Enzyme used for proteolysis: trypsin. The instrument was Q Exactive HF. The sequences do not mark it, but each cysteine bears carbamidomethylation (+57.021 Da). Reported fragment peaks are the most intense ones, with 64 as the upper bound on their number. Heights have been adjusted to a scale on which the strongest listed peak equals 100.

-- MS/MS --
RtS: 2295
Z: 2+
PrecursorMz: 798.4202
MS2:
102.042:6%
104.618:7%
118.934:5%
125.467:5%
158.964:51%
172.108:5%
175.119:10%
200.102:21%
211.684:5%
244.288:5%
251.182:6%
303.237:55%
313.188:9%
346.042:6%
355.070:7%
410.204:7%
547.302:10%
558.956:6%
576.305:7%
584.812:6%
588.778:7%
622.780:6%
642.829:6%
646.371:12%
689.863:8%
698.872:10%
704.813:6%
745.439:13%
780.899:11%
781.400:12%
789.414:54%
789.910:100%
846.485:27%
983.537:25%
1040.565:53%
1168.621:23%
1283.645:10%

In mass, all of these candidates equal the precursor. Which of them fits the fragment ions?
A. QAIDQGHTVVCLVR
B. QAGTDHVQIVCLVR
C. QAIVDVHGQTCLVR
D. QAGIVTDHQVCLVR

A
Matched b and y ions per candidate: 13 for A, 5 for B, 6 for C and 5 for D.

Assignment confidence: almost certain
Peak identities: a2 (172.108); y1 (175.119); b2 (200.102); b3 (313.188); b4-H2O (410.204); y4 (547.302); y10-NH3++ (576.305); y10++ (584.812); y5 (646.371); y12-H2O++ (689.863); y12++ (698.872); y6 (745.439); parent-H2O++ (789.414); parent-NH3++ (789.910); y7 (846.485); y8 (983.537); y9 (1040.565); y10 (1168.621); y11 (1283.645)